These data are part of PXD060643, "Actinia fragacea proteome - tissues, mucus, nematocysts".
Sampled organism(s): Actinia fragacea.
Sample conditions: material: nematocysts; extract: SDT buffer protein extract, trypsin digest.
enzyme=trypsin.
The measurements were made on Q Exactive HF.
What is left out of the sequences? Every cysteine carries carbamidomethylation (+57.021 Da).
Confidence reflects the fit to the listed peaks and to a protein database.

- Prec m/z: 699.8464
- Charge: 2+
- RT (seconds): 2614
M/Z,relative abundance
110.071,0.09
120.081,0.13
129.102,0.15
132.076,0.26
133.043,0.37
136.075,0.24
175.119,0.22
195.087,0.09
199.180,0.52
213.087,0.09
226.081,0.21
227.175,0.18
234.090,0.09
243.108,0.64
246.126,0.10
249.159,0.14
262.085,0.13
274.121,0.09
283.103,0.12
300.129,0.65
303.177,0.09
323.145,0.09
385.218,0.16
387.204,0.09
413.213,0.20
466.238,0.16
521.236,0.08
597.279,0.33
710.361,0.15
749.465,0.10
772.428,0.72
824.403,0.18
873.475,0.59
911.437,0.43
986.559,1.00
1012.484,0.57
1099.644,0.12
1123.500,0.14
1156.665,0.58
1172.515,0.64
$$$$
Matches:
#1 LLCTSNIMYQR	99%
Calculated mass: 1397.6795 Da; Matched intensity: 38%; Bonds covered: 9 of 10; Protein match: Uncharacterized protein LOC116288368 (LOC116288368, A0A6P8HEE9); Residues: 294-304
Labelled peaks:
- y1, 175.12
- y2, 303.18
- y3, 466.24
- y4, 597.28
- y5, 710.36
- y6, 824.40
- y7, 911.44
- y8, 1012.48
- y9, 1172.52
- b2, 227.18
- b3, 387.20
- a2, 199.18
- imm C(cam), 133.04
- imm Y, 136.08